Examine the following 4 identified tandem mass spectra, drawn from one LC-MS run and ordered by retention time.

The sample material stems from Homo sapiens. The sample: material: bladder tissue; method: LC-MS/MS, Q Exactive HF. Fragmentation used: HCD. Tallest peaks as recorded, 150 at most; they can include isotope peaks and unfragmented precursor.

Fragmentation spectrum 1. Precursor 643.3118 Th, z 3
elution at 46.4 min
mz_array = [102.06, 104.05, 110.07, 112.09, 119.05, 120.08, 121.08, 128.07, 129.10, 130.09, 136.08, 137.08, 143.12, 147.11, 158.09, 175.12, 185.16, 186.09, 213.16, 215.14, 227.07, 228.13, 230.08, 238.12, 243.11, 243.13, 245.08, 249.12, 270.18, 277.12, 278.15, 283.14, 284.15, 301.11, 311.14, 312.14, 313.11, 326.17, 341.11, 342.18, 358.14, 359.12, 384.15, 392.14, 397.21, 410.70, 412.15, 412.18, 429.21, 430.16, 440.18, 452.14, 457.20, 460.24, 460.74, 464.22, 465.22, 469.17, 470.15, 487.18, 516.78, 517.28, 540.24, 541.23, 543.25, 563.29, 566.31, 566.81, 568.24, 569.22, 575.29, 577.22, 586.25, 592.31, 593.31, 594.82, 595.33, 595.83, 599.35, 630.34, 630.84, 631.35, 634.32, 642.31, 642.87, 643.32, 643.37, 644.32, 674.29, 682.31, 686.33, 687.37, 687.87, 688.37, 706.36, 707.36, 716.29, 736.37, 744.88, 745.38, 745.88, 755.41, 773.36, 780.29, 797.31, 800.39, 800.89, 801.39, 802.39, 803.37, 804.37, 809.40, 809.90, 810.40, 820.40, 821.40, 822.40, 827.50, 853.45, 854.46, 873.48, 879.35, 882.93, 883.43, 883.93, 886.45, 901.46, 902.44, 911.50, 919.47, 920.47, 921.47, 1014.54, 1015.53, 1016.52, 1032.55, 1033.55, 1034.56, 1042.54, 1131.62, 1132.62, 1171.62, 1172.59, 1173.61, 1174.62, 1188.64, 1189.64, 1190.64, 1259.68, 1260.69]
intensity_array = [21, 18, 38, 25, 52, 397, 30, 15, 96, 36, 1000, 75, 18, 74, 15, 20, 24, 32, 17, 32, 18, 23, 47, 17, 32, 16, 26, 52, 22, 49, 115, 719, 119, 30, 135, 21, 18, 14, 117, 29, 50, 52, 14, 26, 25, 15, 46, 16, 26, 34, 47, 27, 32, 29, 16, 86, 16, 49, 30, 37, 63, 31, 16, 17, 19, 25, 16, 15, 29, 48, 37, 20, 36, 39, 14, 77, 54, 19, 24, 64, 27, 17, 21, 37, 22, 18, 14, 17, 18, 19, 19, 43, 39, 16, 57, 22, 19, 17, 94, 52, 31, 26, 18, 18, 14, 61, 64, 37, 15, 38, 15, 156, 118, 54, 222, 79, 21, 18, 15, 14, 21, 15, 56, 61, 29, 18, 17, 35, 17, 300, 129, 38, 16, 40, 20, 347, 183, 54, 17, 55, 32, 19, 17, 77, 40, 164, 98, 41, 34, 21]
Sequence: YFEDNAGVIVNNKGEMK
Reliability: very high, 99%
Close rivals: n/a
Calculated monoisotopic mass: 1926.9146 Da | Precursor neutral mass: 1926.914 Da | Order not fixed by the main ion series: G14-E15
Fragment matches: 147.11 [y1] | 278.15 [y2] | 464.22 [y4] | 592.31 [y5] | 706.36 [y6] | 820.40 [y7] | 410.70 [y7++] | 919.47 [y8] | 460.24 [y8++] | 1032.55 [y9] | 516.78 [y9++] | 1131.62 [y10] | 566.31 [y10++] | 1188.64 [y11] | 594.82 [y11++] | 1259.68 [y12] | 630.34 [y12++] | 687.37 [y13++] | 744.88 [y14++] | 809.40 [y15++] | 882.93 [y16++] | 311.14 [b2] | 440.18 [b3] | 797.31 [b7] | 129.10 [y1-H2O] | 130.09 [y1-NH3] | 575.29 [y5-NH3] | 803.37 [y7-NH3] | 901.46 [y8-H2O] | 902.44 [y8-NH3] | 1014.54 [y9-H2O] | 1015.53 [y9-NH3] | 1171.62 [y11-NH3] | 736.37 [y14-NH3++] | 800.39 [y15-H2O++] | 780.29 [b7-NH3] | 879.35 [b8-NH3] | 283.14 [a2] | 412.18 [a3] | 158.09 [NA-CO internal] | 185.16 [VI-CO internal] | 186.09 [NA internal] | 213.16 [VI internal] | 227.07 [ED-H2O internal] | 228.13 [AGV internal] | 230.08 [DN internal] | 243.11 [NAG internal] | 245.08 [ED internal] | 249.12 [FE-CO internal] | 270.18 [GVI internal] | 277.12 [FE internal] | 301.11 [DNA internal] | 341.11 [EDN-H2O internal] | 342.18 [NAGV internal] | 358.14 [DNAG internal] | 359.12 [EDN internal] | 392.14 [FED internal] | 429.21 [NKGE internal] | 430.16 [EDNA internal] | 102.06 [Imm-E] | 104.05 [Imm-M] | 120.08 [Imm-F] | 136.08 [Imm-Y] | 121.08 [Imm-F 13C] | 137.08 [Imm-Y 13C] | 284.15 [a2 13C] | 312.14 [b2 13C] | 460.74 [y8++ 13C] | 465.22 [y4 13C] | 517.28 [y9++ 13C] | 566.81 [y10++ 13C] | 593.31 [y5 13C] | 595.33 [y11++ 13C] | 595.83 [y11++ 13C2] | 630.84 [y12++ 13C] | 631.35 [y12++ 13C2] | 687.87 [y13++ 13C] | 688.37 [y13++ 13C2] | 707.36 [y6 13C] | 745.38 [y14++ 13C] | 745.88 [y14++ 13C2] | 800.89 [y15-H2O++ 13C] | 801.39 [y15-H2O++ 13C2] | 804.37 [y7-NH3 13C] | 809.90 [y15++ 13C] | 810.40 [y15++ 13C2] | 821.40 [y7 13C] | 822.40 [y7 13C2] | 883.43 [y16++ 13C] | 883.93 [y16++ 13C2] | 920.47 [y8 13C] | 921.47 [y8 13C2] | 1016.52 [y9-NH3 13C] | 1033.55 [y9 13C] | 1034.56 [y9 13C2] | 1132.62 [y10 13C] | 1189.64 [y11 13C] | 1190.64 [y11 13C2] | 1260.69 [y12 13C]

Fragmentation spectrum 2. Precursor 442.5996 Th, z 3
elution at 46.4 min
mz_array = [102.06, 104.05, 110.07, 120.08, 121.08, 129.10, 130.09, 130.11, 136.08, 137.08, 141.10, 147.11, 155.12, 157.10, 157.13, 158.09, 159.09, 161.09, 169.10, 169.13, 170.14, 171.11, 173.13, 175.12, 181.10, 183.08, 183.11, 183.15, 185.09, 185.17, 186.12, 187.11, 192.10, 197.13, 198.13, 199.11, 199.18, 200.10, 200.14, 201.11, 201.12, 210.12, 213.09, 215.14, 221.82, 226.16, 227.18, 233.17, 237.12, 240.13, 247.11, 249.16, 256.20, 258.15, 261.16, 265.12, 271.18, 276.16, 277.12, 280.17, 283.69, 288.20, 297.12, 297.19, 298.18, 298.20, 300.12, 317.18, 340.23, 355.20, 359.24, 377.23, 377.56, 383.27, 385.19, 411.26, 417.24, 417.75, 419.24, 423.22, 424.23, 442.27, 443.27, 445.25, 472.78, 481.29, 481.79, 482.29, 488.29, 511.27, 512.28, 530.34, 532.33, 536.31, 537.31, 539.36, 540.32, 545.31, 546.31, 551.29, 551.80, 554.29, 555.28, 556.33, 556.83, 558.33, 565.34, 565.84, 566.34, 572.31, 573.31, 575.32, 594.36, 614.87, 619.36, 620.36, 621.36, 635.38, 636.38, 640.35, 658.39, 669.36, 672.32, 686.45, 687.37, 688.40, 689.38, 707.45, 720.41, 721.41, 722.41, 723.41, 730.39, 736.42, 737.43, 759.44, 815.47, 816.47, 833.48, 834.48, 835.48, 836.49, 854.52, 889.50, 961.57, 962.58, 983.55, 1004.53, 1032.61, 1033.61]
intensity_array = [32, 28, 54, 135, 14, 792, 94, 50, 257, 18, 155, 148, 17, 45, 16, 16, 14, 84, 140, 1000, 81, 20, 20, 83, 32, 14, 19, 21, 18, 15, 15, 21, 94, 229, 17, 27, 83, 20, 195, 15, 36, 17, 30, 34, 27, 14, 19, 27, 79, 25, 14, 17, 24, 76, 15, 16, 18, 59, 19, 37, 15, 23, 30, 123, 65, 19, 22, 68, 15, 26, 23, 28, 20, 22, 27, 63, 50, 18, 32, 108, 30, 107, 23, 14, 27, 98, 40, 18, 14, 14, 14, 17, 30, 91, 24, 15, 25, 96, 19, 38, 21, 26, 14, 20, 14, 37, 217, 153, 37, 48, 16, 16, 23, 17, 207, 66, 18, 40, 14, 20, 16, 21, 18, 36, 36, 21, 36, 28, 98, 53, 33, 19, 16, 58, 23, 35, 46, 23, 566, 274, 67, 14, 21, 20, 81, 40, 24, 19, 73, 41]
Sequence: PVPAKPTVLFEK
Reliability: very high, 99%
Close rivals: n/a
Calculated monoisotopic mass: 1324.7755 Da | Precursor neutral mass: 1324.777 Da | Order not fixed by the main ion series: none
Fragment matches: 147.11 [y1] | 276.16 [y2] | 423.22 [y3] | 536.31 [y4] | 635.38 [y5] | 736.42 [y6] | 833.48 [y7] | 417.24 [y7++] | 961.57 [y8] | 481.29 [y8++] | 1032.61 [y9] | 565.34 [y10++] | 377.23 [y10+++] | 614.87 [y11++] | 197.13 [b2] | 129.10 [y1-H2O] | 130.09 [y1-NH3] | 258.15 [y2-H2O] | 815.47 [y7-H2O] | 472.78 [y8-NH3++] | 556.33 [y10-H2O++] | 169.13 [a2] | 141.10 [PA-CO internal] | 169.10 [PA internal] | 171.11 [PT-CO internal] | 173.13 [TV-CO internal] | 181.10 [PT-H2O internal] | 183.11 [TV-H2O internal] | 199.11 [PT internal] | 200.14 [AK internal] | 201.12 [TV internal] | 226.16 [KP internal] | 233.17 [LF-CO internal] | 261.16 [LF internal] | 277.12 [FE internal] | 280.17 [PTV-H2O internal] | 297.19 [PAK internal] | 298.18 [PTV internal] | 411.26 [PTVL internal] | 558.33 [PTVLF internal] | 594.36 [PAKPTV internal] | 687.37 [PTVLFE internal] | 102.06 [Imm-E] | 120.08 [Imm-F] | 121.08 [Imm-F 13C] | 130.11 [y1-H2O 13C] | 170.14 [a2 13C] | 198.13 [b2 13C] | 298.20 [PAK internal 13C] | 377.56 [y10+++ 13C] | 417.75 [y7++ 13C] | 424.23 [y3 13C] | 481.79 [y8++ 13C] | 482.29 [y8++ 13C2] | 537.31 [y4 13C] | 556.83 [y10-H2O++ 13C] | 565.84 [y10++ 13C] | 566.34 [y10++ 13C2] | 636.38 [y5 13C] | 737.43 [y6 13C] | 816.47 [y7-H2O 13C] | 834.48 [y7 13C] | 835.48 [y7 13C2] | 836.49 [y7 13C3] | 962.58 [y8 13C] | 1033.61 [y9 13C]
Further peaks fit a co-eluting peptide: KLENSPLGEALR (3+, m/z 442.92): 175.12 [y1] | 288.20 [y2] | 359.24 [y3] | 488.29 [y4] | 545.31 [y5] | 572.31 [b5] | 658.39 [y6] | 669.36 [b6]

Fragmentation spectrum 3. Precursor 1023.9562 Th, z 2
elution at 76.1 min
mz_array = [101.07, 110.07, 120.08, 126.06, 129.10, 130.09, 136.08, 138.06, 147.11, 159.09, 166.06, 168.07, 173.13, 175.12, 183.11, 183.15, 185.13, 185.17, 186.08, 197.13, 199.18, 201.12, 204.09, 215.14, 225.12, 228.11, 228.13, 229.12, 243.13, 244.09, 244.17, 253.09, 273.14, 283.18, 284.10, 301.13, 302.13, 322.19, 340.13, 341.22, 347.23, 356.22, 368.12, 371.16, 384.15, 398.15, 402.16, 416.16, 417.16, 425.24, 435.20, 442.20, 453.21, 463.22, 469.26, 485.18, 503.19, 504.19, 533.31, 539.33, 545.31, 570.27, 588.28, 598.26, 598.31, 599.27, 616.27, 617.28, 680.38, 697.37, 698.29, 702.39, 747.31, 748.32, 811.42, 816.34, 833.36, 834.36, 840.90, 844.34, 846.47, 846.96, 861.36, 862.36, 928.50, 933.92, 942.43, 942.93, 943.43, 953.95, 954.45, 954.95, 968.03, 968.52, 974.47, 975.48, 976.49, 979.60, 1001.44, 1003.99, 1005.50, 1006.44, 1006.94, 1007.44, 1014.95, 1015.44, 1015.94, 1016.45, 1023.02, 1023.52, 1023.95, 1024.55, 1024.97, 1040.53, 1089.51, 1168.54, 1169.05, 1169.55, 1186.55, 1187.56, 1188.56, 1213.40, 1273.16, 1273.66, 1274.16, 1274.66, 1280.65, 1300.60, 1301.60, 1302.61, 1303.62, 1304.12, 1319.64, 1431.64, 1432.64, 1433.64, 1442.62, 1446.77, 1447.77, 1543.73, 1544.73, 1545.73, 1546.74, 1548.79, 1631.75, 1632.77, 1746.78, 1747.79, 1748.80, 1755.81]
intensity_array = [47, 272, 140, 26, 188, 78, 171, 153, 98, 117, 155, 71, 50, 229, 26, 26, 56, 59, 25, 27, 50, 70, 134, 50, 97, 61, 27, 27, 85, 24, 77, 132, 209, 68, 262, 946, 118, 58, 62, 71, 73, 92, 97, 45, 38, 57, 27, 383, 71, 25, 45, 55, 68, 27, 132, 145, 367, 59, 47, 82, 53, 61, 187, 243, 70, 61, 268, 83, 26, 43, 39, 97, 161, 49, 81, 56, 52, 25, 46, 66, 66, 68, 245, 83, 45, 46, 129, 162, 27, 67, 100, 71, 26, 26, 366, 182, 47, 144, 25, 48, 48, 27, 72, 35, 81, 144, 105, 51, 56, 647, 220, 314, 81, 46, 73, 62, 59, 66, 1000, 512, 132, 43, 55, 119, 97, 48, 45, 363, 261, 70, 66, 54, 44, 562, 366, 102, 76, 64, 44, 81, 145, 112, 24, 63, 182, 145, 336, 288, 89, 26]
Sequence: YHDSIMNPDYNVEFFR
Reliability: very high, 99%
Close rivals: n/a
Calculated monoisotopic mass: 2045.8942 Da | Precursor neutral mass: 2045.898 Da | Order not fixed by the main ion series: none
Fragment matches: 175.12 [y1] | 322.19 [y2] | 469.26 [y3] | 598.31 [y4] | 697.37 [y5] | 811.42 [y6] | 974.47 [y7] | 1089.51 [y8] | 1186.55 [y9] | 1300.60 [y10] | 1431.64 [y11] | 1544.73 [y12] | 1631.75 [y13] | 1746.78 [y14] | 942.43 [y15++] | 301.13 [b2] | 416.16 [b3] | 503.19 [b4] | 616.27 [b5] | 747.31 [b6] | 861.36 [b7] | 1168.54 [y9-H2O] | 398.15 [b3-H2O] | 485.18 [b4-H2O] | 598.26 [b5-H2O] | 844.34 [b7-NH3] | 273.14 [a2] | 588.28 [a5] | 833.36 [a7] | 1014.95 [parent-H2O++] | 1015.44 [parent-NH3++] | 173.13 [SI-CO internal] | 183.11 [SI-H2O internal] | 201.12 [SI internal] | 229.12 [VE internal] | 253.09 [HD internal] | 340.13 [HDS internal] | 453.21 [HDSI internal] | 110.07 [Imm-H] | 120.08 [Imm-F] | 136.08 [Imm-Y] | 302.13 [b2 13C] | 417.16 [b3 13C] | 504.19 [b4 13C] | 617.28 [b5 13C] | 748.32 [b6 13C] | 834.36 [a7 13C] | 862.36 [b7 13C] | 942.93 [y15++ 13C] | 943.43 [y15++ 13C2] | 975.48 [y7 13C] | 976.49 [y7 13C2] | 1015.94 [parent-NH3++ 13C] | 1016.45 [parent-NH3++ 13C2] | 1169.55 [y9-H2O 13C] | 1187.56 [y9 13C] | 1188.56 [y9 13C2] | 1301.60 [y10 13C] | 1302.61 [y10 13C2] | 1303.62 [y10 13C3] | 1432.64 [y11 13C] | 1433.64 [y11 13C2] | 1545.73 [y12 13C] | 1546.74 [y12 13C2] | 1632.77 [y13 13C] | 1747.79 [y14 13C] | 1748.80 [y14 13C2]

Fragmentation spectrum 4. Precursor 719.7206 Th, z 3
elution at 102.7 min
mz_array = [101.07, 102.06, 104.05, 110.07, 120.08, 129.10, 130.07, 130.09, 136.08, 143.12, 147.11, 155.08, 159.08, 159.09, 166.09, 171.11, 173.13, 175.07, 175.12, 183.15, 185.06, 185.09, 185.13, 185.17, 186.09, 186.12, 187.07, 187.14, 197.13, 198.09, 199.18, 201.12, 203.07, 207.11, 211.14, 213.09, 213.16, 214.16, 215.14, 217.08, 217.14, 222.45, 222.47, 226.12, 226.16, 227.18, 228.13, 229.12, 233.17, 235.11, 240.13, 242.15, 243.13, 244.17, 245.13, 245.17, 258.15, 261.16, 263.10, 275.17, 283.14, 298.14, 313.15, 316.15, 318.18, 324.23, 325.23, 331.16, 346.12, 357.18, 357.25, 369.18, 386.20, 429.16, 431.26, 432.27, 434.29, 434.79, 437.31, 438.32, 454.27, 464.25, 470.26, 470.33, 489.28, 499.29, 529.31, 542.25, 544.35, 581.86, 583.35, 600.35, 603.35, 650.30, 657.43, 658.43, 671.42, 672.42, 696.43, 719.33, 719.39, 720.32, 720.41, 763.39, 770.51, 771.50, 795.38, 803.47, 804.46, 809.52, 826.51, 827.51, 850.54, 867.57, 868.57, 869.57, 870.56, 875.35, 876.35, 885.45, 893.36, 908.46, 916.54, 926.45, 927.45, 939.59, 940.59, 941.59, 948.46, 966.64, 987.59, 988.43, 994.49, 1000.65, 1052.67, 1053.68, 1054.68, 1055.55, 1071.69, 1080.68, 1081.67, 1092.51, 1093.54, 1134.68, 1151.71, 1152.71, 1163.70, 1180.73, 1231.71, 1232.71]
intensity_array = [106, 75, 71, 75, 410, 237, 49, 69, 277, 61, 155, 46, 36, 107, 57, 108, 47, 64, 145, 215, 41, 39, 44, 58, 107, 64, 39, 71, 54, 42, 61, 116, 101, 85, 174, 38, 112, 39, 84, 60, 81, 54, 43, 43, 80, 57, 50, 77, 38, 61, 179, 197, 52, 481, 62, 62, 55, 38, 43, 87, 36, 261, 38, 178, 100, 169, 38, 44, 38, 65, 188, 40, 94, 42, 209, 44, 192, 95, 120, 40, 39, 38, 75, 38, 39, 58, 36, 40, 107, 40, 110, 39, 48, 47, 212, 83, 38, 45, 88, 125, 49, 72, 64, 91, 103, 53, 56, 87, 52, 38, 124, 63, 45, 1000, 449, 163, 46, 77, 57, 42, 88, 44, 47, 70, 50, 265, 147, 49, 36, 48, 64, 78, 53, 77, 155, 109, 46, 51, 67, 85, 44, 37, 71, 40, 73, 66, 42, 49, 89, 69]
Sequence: DSLMTDETIANVPILILGNK
Reliability: very high, 99%
Close rivals: n/a
Calculated monoisotopic mass: 2156.1399 Da | Precursor neutral mass: 2156.140 Da | Order not fixed by the main ion series: D1-S2, M4-T8, P13-I14
Fragment matches: 147.11 [y1] | 261.16 [y2] | 318.18 [y3] | 431.26 [y4] | 544.35 [y5] | 657.43 [y6] | 867.57 [y8] | 434.29 [y8++] | 966.64 [y9] | 1080.68 [y10] | 1151.71 [y11] | 203.07 [b2] | 316.15 [b3] | 893.36 [b8] | 129.10 [y1-H2O] | 130.09 [y1-NH3] | 850.54 [y8-NH3] | 185.06 [b2-H2O] | 298.14 [b3-H2O] | 875.35 [b8-H2O] | 988.43 [b9-H2O] | 175.07 [a2] | 324.23 [PIL internal] | 346.12 [TDE internal] | 437.31 [PILI internal] | 102.06 [Imm-E] | 104.05 [Imm-M] | 325.23 [PIL internal 13C] | 432.27 [y4 13C] | 434.79 [y8++ 13C] | 438.32 [PILI internal 13C] | 658.43 [y6 13C] | 868.57 [y8 13C] | 869.57 [y8 13C2] | 876.35 [b8-H2O 13C] | 1152.71 [y11 13C]